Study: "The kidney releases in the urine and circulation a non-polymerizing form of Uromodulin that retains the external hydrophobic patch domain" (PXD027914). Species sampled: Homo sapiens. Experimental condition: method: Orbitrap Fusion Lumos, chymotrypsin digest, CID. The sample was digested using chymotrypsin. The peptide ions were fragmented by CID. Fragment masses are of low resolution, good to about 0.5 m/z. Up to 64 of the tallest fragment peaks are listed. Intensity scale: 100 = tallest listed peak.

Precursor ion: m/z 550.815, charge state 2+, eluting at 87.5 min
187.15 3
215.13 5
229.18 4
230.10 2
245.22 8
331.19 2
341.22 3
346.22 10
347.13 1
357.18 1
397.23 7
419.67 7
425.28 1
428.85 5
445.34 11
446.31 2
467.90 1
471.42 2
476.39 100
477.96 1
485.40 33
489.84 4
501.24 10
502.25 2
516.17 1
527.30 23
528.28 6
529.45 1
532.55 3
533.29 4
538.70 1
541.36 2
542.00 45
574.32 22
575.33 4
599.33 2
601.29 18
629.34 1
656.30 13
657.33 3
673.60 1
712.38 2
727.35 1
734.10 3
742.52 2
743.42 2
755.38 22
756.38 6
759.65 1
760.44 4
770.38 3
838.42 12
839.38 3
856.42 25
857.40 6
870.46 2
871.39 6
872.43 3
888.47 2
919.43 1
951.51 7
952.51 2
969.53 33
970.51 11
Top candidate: IVQGEEVTLL [0.99]
Modified residues: none | Molecular formula: C49H85N11O17 | Matched intensity: 52% | Observed mass: 1099.615 Da
Explained peaks: 245.22 is y2 +LL, 346.22 is y3 +T, 445.34 is y4 +V, 574.32 is y5 +E, 760.44 is y7 +GE, 888.47 is y8 +Q, 341.22 is b3 +IVQ, 527.30 is b5 +GE, 656.30 is b6 +E, 755.38 is b7 +V, 856.42 is b8 +T, 969.53 is b9 +L, 870.46 is y8-H2O, 871.39 is y8-NH3, 838.42 is b8-H2O, 951.51 is b9-H2O, 542.00 is precursor-H2O++, 446.31 is y4 M+1, 528.28 is b5 M+1, 575.33 is y5 M+1, 657.33 is b6 M+1, 756.38 is b7 M+1, 857.40 is b8 M+1, 872.43 is y8-NH3 M+1